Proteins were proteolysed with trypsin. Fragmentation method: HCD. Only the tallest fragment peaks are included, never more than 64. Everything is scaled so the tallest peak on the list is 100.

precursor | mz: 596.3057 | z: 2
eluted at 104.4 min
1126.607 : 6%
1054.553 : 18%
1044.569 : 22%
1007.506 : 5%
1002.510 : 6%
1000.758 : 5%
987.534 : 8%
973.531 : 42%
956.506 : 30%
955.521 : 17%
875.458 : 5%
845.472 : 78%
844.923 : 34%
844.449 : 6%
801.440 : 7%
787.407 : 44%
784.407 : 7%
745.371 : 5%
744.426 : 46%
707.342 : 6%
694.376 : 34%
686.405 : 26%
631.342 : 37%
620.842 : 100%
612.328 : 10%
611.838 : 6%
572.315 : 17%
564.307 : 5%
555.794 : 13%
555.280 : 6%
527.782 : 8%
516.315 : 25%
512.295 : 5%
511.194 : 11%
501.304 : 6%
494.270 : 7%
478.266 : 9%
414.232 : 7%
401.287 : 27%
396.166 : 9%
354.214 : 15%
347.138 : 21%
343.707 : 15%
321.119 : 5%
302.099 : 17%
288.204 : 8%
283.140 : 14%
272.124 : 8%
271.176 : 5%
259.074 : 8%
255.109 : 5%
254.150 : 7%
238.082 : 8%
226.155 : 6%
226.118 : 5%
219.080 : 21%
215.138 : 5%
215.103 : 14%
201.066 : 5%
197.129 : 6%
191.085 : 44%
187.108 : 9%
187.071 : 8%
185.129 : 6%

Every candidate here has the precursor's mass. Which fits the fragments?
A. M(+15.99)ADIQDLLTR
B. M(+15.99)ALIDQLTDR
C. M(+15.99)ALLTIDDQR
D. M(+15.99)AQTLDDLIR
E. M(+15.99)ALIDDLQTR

Option D: M(+15.99)AQTLDDLIR. A count of matched b and y ions gives 3 for A, 3 for B, 3 for C, 10 for D and 3 for E.

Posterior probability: 0.99
Fragment assignments: 191.085 a2; 197.129 int. TL-18; 215.138 int. TL; 219.080 b2; 271.176 y2-17; 283.140 b3-64; 288.204 y2; 347.138 b3; 401.287 y3; 414.232 y7-18(2+); 478.266 y8-18(2+); 516.315 y4; 564.307 precursor-64(2+); 631.342 y5; 744.426 y6; 845.472 y7; 955.521 y8-18; 956.506 y8-17; 973.531 y8; 1044.569 y9